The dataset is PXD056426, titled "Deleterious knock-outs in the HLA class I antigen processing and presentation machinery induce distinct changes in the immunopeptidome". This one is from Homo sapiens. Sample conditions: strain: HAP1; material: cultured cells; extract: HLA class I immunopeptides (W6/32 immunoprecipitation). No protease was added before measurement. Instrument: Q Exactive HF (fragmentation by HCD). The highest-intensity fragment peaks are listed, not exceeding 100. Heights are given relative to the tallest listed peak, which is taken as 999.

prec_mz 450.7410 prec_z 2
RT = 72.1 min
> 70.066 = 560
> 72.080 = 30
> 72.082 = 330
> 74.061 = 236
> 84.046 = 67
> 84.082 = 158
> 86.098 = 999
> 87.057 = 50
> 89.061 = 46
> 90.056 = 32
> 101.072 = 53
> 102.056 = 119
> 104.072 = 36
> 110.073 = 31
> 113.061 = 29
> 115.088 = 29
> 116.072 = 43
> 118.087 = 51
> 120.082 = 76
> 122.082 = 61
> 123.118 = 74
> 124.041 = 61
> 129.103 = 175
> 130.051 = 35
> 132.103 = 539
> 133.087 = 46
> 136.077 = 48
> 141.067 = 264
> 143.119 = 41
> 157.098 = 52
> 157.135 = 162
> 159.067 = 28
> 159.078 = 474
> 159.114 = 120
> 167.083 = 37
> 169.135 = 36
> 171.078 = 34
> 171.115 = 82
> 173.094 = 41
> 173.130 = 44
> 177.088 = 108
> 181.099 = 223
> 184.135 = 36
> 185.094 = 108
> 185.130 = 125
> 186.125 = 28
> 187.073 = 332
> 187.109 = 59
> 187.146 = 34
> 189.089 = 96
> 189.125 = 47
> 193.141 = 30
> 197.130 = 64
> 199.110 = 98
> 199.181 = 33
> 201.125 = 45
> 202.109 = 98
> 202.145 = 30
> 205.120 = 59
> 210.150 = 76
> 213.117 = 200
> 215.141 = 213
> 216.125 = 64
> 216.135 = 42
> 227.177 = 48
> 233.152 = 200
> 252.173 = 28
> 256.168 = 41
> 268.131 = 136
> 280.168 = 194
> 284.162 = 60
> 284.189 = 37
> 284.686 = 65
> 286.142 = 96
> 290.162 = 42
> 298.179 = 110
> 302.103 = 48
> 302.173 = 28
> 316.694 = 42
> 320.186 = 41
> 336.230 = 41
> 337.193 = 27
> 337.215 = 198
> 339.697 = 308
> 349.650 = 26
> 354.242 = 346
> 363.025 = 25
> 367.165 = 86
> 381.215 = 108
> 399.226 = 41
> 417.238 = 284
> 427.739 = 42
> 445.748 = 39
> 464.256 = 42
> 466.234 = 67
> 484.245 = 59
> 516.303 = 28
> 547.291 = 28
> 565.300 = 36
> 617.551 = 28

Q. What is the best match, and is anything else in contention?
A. GEPTVPSTL [0.99]

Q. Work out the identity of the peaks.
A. 70.066: imm(P), 72.080: imm(V), 74.061: imm(T), 84.046: imm(E-H2O), 86.098: imm(L/I), 102.056: imm(E), 132.103: y1, 159.078: a2, 187.073: b2, 215.141: y2-H2O, 233.152: y2, 268.131: internal PST-H2O, 280.168: internal PTV-H2O, 284.162: internal VPS, 286.142: internal PST, 298.179: internal PTV, 302.173: y3-H2O, 320.186: y3, 367.165: b4-H2O, 399.226: y4-H2O, 417.238: y4, 466.234: b5-H2O, 484.245: b5, 516.303: y5

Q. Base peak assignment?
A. The peak at m/z 86.098 comes from imm(L/I), that is, the immonium ion of leucine or isoleucine.